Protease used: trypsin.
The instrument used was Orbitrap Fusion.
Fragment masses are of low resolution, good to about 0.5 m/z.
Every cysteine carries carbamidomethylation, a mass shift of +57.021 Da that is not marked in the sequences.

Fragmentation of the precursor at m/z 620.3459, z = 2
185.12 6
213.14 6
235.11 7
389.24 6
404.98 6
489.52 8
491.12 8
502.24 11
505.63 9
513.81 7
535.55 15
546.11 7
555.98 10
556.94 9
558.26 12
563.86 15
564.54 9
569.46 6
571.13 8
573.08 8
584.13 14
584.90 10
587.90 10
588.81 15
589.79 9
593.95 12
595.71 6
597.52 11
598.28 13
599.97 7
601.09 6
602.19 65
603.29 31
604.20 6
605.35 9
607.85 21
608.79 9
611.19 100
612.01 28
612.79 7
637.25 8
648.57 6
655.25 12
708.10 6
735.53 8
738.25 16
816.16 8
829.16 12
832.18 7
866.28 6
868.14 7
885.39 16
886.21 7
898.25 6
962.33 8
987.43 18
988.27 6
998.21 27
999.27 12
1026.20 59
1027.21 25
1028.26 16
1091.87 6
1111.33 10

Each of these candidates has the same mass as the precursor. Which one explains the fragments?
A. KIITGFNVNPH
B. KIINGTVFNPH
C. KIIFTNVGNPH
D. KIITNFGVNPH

Choose C, KIIFTNVGNPH.

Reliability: 0.99
Peak identities:
611.19	precursor-H2O++
987.43	b9
885.39	y8
738.25	y7
502.24	b4
637.25	y6
886.21	y8 isotope
235.11	y2-H2O
988.27	b9 isotope